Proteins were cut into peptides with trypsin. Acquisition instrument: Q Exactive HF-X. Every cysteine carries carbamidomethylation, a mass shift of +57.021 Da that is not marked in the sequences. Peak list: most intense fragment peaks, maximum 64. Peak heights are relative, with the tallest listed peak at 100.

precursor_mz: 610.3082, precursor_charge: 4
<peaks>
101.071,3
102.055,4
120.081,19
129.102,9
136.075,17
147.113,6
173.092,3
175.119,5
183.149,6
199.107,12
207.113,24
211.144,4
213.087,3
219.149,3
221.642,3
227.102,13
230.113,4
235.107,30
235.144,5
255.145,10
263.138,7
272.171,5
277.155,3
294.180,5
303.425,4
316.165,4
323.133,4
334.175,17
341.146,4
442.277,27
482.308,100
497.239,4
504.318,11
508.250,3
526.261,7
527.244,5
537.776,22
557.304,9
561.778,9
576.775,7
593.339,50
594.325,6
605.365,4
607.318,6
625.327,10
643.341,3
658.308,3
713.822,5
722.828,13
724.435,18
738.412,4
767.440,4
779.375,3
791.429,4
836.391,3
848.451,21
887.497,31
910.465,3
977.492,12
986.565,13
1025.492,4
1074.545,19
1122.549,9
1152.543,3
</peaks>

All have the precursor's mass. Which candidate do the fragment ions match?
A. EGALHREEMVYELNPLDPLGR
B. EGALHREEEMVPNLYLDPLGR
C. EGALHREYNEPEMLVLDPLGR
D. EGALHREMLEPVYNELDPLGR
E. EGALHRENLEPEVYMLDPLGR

(A)
Number of matched b and y ions: 13 for A, 5 for B, 5 for C, 5 for D and 5 for E.

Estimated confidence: 0.99
Fragment matches:
  102.06 a1
  136.08 Y immonium
  175.12 y1
  221.64 y4++
  230.11 a3
  442.28 y4
  508.25 b5
  527.24 b9++
  557.30 y5
  576.78 b10++
  658.31 b11++
  713.82 b12-H2O++
  722.83 b12++
  767.44 y7
  779.38 b13++
  836.39 b14++
  1152.54 b10